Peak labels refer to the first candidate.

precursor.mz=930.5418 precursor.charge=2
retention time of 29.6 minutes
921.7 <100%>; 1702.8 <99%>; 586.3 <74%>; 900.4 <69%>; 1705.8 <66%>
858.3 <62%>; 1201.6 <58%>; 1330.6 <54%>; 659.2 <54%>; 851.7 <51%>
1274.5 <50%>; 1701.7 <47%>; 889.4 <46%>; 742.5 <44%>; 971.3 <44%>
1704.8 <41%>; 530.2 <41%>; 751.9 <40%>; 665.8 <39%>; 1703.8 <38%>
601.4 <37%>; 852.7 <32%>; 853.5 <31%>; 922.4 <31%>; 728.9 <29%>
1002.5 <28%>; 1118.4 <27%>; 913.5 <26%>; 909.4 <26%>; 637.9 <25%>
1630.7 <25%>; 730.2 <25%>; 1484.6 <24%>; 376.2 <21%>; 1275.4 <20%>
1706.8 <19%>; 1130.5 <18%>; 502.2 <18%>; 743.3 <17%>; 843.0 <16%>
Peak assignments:
y1+ 376.2
y3+ 586.3
y5+ 889.4
y6+ 1002.5
y7+ 1130.5
y8+ 1201.6
y8++ 601.4
y9+ 1330.6
y9++ 665.8
b3+ 530.2
b4+ 659.2
b5+ 730.2
b6+ 858.3
b7+ 971.3
b8+ 1118.4
b9+ 1274.5
b9++ 637.9
b11+ 1484.6
a3+ 502.2
precursor-H2O++ 921.7
precursor-NH3++ 922.4
b9+ isotope 1275.4
Hits:
1. (tmt)-GNEEAQIFRPLK(tmt) (near certain, 99%)
Modifications: a TMT 6/10/11-plex tag on the N-terminus and a TMT 6/10/11-plex tag on K12 | Molecular formula: C78[13C]8H140N20[15N]2O23 | Calculated monoisotopic mass: 1859.0671 Da | Mass error: +1.1 ppm | Cleavages seen: 8 of 11 | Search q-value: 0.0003 | Residues whose order the peaks leave open: G1-E3, P10-L11

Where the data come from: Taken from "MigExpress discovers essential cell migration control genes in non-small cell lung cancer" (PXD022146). The specimen is from Homo sapiens. The sample: material: cultured cells (cell lysate); medium: RPMI with 10% FBS. The proteins underwent trypsin digestion. Mass spectrometer: Orbitrap Fusion Lumos. Fragmentation method: CID. Expect fragment mass errors of up to 0.5 m/z.